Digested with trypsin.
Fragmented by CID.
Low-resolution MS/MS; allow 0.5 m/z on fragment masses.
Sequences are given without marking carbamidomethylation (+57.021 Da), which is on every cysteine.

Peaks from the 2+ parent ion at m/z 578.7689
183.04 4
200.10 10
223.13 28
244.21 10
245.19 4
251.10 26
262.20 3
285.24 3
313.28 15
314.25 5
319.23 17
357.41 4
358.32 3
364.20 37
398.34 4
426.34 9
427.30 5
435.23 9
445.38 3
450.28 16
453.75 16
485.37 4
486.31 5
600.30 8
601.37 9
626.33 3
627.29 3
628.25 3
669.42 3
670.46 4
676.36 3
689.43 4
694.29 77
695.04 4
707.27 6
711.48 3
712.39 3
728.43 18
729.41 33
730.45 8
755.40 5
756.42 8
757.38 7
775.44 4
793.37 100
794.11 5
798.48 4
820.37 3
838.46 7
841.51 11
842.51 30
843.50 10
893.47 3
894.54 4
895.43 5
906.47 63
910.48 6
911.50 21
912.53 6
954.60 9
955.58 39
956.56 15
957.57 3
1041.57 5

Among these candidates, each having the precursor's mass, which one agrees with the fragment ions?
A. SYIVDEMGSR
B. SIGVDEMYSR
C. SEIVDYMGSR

A, namely SYIVDEMGSR.

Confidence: almost certain
Annotation:
* 223.13 = a2+
* 244.21 = y2-H2O+
* 251.10 = b2+
* 262.20 = y2+
* 319.23 = y3+
* 364.20 = b3+
* 435.23 = a4+
* 450.28 = y4+
* 453.75 = y8++
* 676.36 = y6-H2O+
* 689.43 = b6-H2O+
* 694.29 = y6+
* 707.27 = b6+
* 775.44 = y7-H2O+
* 793.37 = y7+
* 820.37 = b7-H2O+
* 838.46 = b7+
* 895.43 = b8+
* 906.47 = y8+